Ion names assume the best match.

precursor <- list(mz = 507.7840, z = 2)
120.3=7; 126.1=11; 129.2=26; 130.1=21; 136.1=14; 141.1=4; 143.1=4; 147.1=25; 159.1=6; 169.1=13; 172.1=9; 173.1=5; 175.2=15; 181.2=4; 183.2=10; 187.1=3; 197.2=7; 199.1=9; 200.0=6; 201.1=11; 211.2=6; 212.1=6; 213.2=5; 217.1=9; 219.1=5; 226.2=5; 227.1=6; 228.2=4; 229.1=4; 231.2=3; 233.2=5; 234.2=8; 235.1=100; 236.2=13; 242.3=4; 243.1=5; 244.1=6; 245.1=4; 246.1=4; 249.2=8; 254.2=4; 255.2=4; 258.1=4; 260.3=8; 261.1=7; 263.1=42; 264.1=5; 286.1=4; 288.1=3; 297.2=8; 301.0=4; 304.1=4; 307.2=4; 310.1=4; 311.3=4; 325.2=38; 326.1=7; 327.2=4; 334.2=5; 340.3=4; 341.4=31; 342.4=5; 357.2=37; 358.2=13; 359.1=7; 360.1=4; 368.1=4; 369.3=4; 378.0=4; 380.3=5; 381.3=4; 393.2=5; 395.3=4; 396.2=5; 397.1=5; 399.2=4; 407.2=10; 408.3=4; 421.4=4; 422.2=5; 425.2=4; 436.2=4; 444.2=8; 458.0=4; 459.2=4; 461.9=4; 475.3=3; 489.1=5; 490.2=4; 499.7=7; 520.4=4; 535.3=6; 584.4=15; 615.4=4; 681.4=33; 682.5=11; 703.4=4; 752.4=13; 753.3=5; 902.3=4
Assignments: 147.1 (y1), 260.3 (y2), 357.2 (y3), 584.4 (y5), 681.4 (y6), 341.4 (y6++), 752.4 (y7), 263.1 (b2), 334.2 (b3), 129.2 (y1-H2O), 235.1 (a2), 682.5 (y6 iso1), 753.3 (y7 iso1)
Peptide matches:
* DFAPGK[+42.0106]PLK [almost certain]
Modified residues: acetylation on K6
Elemental formula: C48H75N11O13
Explained intensity: 39%
Protein: Aconitate hydratase, mitochondrial (Aco2, Q99KI0)
Residues: 731-739
Protein's organism: Mus musculus

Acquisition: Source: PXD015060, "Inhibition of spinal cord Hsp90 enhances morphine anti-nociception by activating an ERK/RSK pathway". organism=Mus musculus. Conditions of this sample: material: spinal cord lysate; extract: SDS-PAGE gel slice, in-gel trypsin digest. The peptides were measured on Orbitrap Fusion Lumos. Fragment tolerance: 0.5 m/z.